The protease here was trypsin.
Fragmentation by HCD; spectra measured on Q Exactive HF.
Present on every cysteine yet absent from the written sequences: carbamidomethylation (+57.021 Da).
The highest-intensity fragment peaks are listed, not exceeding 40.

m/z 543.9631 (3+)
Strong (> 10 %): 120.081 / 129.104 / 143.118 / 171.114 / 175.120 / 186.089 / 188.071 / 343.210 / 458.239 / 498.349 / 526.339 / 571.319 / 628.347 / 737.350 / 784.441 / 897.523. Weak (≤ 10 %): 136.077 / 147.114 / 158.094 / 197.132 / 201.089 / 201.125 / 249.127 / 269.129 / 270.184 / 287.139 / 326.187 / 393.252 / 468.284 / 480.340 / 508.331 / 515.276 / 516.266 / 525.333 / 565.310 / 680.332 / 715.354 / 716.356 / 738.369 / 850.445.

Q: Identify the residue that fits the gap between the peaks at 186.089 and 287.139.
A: The two peaks differ by 101.050; this matches threonine (T), residue mass 101.048.

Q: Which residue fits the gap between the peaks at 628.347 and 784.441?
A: Gap of 156.094 observed, consistent with residue mass 156.090 for lysine (K) with formylation.

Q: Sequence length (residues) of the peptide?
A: Residue count: 15.

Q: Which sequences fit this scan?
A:
* ANTFVAELK[+27.9949]GLDPAR	0.90

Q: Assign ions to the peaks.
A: 175.12 = y1 | 343.21 = y3 | 458.24 = y4 | 571.32 = y5 | 628.35 = y6 | 784.44 = y7 | 897.52 = y8 | 186.09 = b2 | 287.14 = b3 | 326.19 = y3-NH3 | 269.13 = b3-H2O | 715.35 = b7-H2O | 158.09 = a2 | 143.12 = VA-CO internal | 171.11 = VA internal | 201.09 = AE internal | 249.13 = TF internal | 270.18 = LK[+27.9949] internal | 120.08 = Imm-F

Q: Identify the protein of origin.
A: Malate dehydrogenase, mitochondrial (MDH2, P40926), residues 177 to 191.

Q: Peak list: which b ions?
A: b2 and b3.